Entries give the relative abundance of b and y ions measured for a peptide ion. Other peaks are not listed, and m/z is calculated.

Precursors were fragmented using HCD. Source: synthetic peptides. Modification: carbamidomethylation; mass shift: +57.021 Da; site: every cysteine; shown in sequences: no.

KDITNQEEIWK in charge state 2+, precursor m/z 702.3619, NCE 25
147.113	49 y1+
244.129	27 b2+
333.192	100 y2+
357.213	34 b3+
446.276	27 y3+
458.261	13 b4+
479.727	7 b8++
524.259	2 y8++
536.269	2 b9++
572.304	6 b5+
575.319	19 y4+
580.801	2 y9++
629.309	10 b10++
638.314	1 y10++
700.362	7 b6+
704.361	15 y5+
829.405	12 b7+
832.420	13 y6+
946.463	25 y7+
958.448	27 b8+
1047.510	47 y8+
1071.532	67 b9+
1160.595	29 y9+
1257.611	29 b10+
1275.622	57 y10+

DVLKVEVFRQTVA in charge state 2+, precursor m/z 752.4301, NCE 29
189.123	3 y2+
215.103	46 b2+
328.187	24 b3+
418.230	2 y4+
456.282	13 b4+
543.819	3 b9++
555.350	35 b5+
574.331	13 y5+
588.840	48 y10++
607.848	6 b10++
645.382	27 y11++
658.372	25 b11++
684.393	13 b6+
694.917	7 y12++
707.906	34 b12++
721.399	28 y6+
783.461	5 b7+
820.468	27 y7+
930.529	2 b8+
949.510	87 y8+
1048.579	100 y9+
1086.631	3 b9+
1176.674	26 y10+
1214.689	2 b10+
1289.758	6 y11+
1315.737	2 b11+

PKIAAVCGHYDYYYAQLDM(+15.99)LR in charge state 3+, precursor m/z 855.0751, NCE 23
175.119	11 y1+
226.155	48 b2+
339.239	19 b3+
410.276	9 b4+
435.238	11 y3+
467.750	12 b9++
481.313	10 b5+
513.258	10 y8++
549.282	12 b10++
550.265	25 y4+
580.382	8 b6+
606.795	28 b11++
663.349	30 y5+
688.327	31 b12++
769.858	75 b13++
791.408	29 y6+
851.390	78 b14++
862.445	52 y7+
886.909	55 b15++
950.938	35 b16++
992.422	19 y15++
1007.480	11 b17++
1025.508	35 y8+
1041.956	15 y16++
1064.994	7 b18++
1077.475	23 y17++
1112.993	59 y18++
1169.535	100 y19++
1188.572	14 y9+
1195.053	7 b20++
1351.635	9 y10+
1538.710	7 b13+

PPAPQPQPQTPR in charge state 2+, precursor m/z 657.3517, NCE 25
175.119	3 y1+
195.113	12 b2+
266.150	82 b3+
272.172	9 y2+
363.203	3 b4+
412.225	7 y7++
491.261	27 b5+
524.780	72 y9++
560.299	48 y10++
598.331	17 y5+
608.825	88 y11++
716.373	12 b7+
823.442	77 y7+
941.484	3 b9+
951.501	4 y8+
1042.532	10 b10+
1048.553	100 y9+
1119.591	19 y10+
1216.643	15 y11+

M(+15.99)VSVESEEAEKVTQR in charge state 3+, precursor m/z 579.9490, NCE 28
175.119	3 y1+
247.111	14 b2+
334.143	4 b3+
404.225	3 y3+
416.238	2 y7++
480.759	3 y8++
503.294	4 y4+
545.280	2 y9++
588.796	13 y10++
631.389	3 y5+
653.318	25 y11++
702.852	17 y12++
746.368	100 y13++
760.431	2 y6+
778.329	1 b7+
795.902	7 y14++
831.468	2 y7+
960.511	2 y8+
1089.553	1 y9+
1176.585	2 y10+
1305.628	1 y11+

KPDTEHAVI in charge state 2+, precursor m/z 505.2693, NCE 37
132.102	4 y1+
226.155	4 b2+
231.170	6 y2+
354.669	100 b6++
390.188	26 b7++
439.266	3 y4+
439.722	2 b8++
442.230	1 b4+
571.272	32 b5+
708.331	18 b6+
779.368	12 b7+
784.384	2 y7+
878.437	1 b8+
881.436	4 y8+